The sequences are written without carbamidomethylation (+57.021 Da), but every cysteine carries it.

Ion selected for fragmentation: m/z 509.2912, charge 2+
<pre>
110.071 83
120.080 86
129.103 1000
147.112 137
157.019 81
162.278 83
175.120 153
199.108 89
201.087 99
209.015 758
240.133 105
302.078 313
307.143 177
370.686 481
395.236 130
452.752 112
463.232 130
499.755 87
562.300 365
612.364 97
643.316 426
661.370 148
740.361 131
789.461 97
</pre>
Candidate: IDKVVGVCK
Match confidence: 99%
Chemical formula: C44H80N12O13S | Precursor mass error: -1.0 ppm | Bonds covered: 8 of 8 | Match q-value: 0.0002 | Taxon: Liquorilactobacillus hordei | Neutral mass: 1016.568 Da
Fragment assignments:
m/z 147.112: y1 +K
m/z 307.143: y2 +C
m/z 463.232: y4 +GV
m/z 562.300: y5 +V
m/z 661.370: y6 +V
m/z 789.461: y7 +K
m/z 395.236: y7++
m/z 452.752: y8++ +D
m/z 612.364: b6
m/z 129.103: y1-H2O

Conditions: Cultures TCA-precipitated, acetone washed, urea lysis with glass-bead disruption, DTT reduction, chloroacetamide alkylation, trypsin digestion, C18 desalting; nanoLC C18 120 min gradient on Q Exactive HF, data-dependent HCD, label-free. Experimental condition: organism: Liquorilactobacillus hordei; strain: TMW 1.1822; material: whole culture cells; treatment: none (single culture); time: 10 hour; medium: water kefir medium. Digested with trypsin. Spectra were acquired by HCD fragmentation; the instrument was Q Exactive HF.